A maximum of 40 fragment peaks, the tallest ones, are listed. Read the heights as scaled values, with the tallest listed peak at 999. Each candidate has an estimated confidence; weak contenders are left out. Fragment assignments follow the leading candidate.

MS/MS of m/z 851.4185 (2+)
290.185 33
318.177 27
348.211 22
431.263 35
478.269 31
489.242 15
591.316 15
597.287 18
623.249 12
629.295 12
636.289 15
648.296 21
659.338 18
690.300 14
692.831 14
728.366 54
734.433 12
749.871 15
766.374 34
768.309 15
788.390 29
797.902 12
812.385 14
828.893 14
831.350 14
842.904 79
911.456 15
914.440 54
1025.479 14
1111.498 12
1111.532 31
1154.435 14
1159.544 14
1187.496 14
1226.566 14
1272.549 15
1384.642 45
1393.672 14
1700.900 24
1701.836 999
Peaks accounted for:
290.19	a2
318.18	b2
431.26	b3
489.24	internal FINN
591.32	y6
636.29	y11(2+)
648.30	b10-NH3(2+)
659.34	b5
692.83	y12(2+)
728.37	y7
749.87	b12(2+)
766.37	y13(2+)
788.39	b6
842.90	precursor-NH3(2+)
914.44	y8
1025.48	y9-H2O
1111.53	b8
1384.64	y12
1393.67	b11-H2O
1701.84	precursor
Best candidate: [Carbamidomethyl]-IFINNEWHNSVSGK
Est. probability: 85%
Runners-up: -
Modifications: carbamidomethylation on the N-terminus | Precursor mass error: -2.7 ppm | Share of listed intensity explained: 83% | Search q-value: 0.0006 | From protein: Aldehyde dehydrogenase 1A1 (Aldh1a1, P24549)

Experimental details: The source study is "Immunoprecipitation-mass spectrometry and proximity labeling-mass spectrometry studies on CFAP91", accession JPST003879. Taxonomy: Mus musculus. Recorded for this sample: method: nanoLC-MS/MS, timsTOF Pro. Enzyme used for proteolysis: trypsin.